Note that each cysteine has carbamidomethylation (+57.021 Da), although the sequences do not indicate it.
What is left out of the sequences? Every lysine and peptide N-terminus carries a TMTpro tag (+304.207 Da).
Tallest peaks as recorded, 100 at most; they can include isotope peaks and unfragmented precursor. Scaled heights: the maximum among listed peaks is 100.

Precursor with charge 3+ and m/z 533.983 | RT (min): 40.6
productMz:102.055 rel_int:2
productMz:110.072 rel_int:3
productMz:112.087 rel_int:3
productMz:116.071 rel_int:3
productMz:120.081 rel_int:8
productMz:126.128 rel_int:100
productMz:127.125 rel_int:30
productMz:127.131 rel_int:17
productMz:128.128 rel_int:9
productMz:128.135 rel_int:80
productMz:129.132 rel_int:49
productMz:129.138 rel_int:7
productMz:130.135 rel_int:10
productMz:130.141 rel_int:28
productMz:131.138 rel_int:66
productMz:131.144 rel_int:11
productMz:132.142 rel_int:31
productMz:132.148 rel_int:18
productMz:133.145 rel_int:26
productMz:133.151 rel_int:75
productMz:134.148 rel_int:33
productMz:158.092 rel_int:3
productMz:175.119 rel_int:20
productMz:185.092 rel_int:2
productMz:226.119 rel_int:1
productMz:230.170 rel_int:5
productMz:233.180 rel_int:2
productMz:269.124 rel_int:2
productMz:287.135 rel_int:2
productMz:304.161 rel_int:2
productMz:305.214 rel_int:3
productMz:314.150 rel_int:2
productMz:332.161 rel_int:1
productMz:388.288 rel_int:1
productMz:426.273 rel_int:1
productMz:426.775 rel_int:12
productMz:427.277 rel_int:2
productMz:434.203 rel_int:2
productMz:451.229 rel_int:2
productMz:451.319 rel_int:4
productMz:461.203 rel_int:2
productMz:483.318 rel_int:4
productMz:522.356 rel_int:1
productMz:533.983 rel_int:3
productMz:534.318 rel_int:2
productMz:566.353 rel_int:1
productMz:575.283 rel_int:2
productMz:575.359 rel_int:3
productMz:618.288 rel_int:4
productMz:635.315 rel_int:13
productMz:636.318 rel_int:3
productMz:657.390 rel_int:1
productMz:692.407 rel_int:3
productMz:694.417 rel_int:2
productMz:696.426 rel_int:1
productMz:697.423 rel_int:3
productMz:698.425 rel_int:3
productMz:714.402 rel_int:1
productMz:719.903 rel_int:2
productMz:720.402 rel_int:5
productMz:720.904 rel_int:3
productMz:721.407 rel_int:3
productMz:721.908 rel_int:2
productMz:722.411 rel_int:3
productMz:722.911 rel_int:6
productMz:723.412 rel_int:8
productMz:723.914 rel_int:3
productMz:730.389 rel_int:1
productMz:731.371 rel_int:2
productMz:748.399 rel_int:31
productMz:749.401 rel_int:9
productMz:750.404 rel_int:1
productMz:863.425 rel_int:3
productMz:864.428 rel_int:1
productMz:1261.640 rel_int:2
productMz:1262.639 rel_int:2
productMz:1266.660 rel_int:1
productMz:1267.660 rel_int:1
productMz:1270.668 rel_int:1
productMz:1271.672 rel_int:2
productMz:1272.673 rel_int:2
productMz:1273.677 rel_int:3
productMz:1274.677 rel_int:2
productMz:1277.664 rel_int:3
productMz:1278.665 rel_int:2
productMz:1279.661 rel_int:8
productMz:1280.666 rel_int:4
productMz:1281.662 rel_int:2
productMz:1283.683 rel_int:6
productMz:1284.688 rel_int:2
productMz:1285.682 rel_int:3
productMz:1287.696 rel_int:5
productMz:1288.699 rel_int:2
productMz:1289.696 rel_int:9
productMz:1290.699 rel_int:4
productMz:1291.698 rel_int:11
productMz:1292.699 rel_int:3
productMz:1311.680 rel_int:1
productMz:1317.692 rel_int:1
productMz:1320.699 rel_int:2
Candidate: KDIPSFER
Assignment confidence: very strong
Formula: C60[13C]14H120N14[15N]4O20
Calculated mass: 1598.9277 Da
Matched intensity: 82%
Bond coverage: 6 of 7
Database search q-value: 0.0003
Protein: 26S proteasome non-ATPase regulatory subunit 8 (PSMD8, P48556)
Position in protein: 159-166
Species: Homo sapiens
Order not shown by the fragments: P4-S5
Annotated peaks:
immonium E 102.06
immonium R-NH3 112.09
immonium F 120.08
reporter ion 126.13
reporter ion 127.13
reporter ion 127.13
reporter ion 128.13
reporter ion 128.14
reporter ion 129.13
reporter ion 129.14
reporter ion 130.14
reporter ion 130.14
reporter ion 131.14
reporter ion 131.14
reporter ion 132.14
reporter ion 132.15
reporter ion 133.15
reporter ion 133.15
reporter ion 134.15
y1-NH3 158.09
y1 175.12
internal-PS 185.09
y3²⁺ 226.12
y2-NH3 287.14
y2 304.16
cleaved tag 305.21
internal-PSF-H2O 314.15
internal-PSF 332.16
b2²⁺ 426.78
b2²⁺ 13C 427.28
y3-NH3 434.20
y3 451.23
internal-PSFE 461.20
b3²⁺ 483.32
p³⁺ 533.98
p³⁺ 13C 534.32
b5-H2O²⁺ 566.35
b5²⁺ 575.36
y5-NH3 618.29
y5 635.32
y5 13C 636.32
y6-H2O 730.39
y6-NH3 731.37
y6 748.40
y6 13C 749.40
y6 13C2 750.40
y7 863.43
y7 13C 864.43

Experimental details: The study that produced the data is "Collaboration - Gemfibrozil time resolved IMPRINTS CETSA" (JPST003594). The material is from Homo sapiens. Time-resolved IMPRINTS-CETSA (thermal shift proteomics) study of PC3 prostate cancer cells treated with 1 mM gemfibrozil, to find proteins whose thermal stability changes over time after treatment. DMSO control and four treatment times (30 min, 2 h, 6 h, 12 h) in three biological replicates were TMT16-multiplexed per heating temperature and fractionated before LC-MS. Protease for the digest: trypsin. Fragmentation was carried out by HCD, with Q Exactive as the instrument.